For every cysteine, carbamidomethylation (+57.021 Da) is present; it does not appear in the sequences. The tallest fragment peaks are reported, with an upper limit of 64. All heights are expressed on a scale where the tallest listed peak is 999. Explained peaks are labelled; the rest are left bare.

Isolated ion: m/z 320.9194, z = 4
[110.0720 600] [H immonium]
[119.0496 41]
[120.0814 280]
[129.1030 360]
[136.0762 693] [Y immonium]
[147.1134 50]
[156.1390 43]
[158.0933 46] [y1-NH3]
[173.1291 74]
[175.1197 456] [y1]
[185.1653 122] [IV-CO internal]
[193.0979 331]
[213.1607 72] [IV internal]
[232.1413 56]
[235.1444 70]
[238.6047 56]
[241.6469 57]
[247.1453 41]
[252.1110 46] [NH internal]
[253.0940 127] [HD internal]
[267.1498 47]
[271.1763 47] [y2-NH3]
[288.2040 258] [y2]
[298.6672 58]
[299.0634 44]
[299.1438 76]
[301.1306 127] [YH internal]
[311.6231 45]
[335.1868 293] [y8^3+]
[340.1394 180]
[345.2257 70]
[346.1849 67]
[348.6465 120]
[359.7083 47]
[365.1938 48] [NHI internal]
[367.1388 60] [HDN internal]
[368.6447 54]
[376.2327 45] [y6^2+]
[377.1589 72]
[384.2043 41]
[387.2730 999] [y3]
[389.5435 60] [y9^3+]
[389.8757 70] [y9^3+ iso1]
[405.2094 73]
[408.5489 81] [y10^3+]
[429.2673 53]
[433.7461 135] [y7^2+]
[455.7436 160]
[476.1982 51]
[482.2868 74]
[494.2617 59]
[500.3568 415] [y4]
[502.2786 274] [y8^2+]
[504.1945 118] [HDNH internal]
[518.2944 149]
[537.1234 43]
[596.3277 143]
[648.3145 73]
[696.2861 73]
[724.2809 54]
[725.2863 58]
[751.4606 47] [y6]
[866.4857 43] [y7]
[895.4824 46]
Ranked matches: {"GGYHDNHIVIR": "99%"}
Modifications: none | Chemical formula: C56H85N19O16 | Precursor error: +4.9 ppm | Matched intensity: 60% | Bonds covered: 9 of 10 | Source protein: E3 ubiquitin-protein ligase HECW2 (HECW2, Q9P2P5) | Observed mass: 1279.648 Da

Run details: Source organism: Homo sapiens. Enzyme used for proteolysis: trypsin. The fragments were produced by HCD.